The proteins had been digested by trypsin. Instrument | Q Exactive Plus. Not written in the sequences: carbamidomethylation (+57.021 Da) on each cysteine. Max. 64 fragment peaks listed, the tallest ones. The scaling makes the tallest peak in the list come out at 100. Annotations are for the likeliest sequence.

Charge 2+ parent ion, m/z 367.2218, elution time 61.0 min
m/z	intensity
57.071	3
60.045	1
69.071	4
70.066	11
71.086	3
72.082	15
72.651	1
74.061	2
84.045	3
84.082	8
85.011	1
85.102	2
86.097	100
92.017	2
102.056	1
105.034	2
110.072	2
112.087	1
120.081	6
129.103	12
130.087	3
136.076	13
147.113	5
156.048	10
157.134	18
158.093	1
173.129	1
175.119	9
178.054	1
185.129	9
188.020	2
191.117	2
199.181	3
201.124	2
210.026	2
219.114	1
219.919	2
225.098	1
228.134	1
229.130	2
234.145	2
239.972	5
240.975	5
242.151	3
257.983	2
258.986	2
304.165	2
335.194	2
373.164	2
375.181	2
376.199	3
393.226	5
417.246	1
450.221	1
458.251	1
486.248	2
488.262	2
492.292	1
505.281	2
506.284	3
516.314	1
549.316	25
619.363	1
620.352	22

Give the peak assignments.
y1 175.119; y3 393.226; y4 492.292; y5 549.316; y6 620.352; b2 185.129; b3 242.151; y1-NH3 158.093; y2-NH3 229.130; y3-NH3 376.199; a2 157.134; int. FA-CO 191.117; int. FA 219.114; int. AGV 228.134; int. GVF 304.165; Imm-V 72.082; Imm-L/I 86.097; Imm-R-NH3 112.087; Imm-F 120.081

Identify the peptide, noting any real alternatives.
#1 IAGVFAR, probability 95%

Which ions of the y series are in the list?
y1, y3, y4, y5 and y6.

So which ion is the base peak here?
m/z 86.097 is labelled Imm-L/I, which refers to the immonium ion of leucine or isoleucine.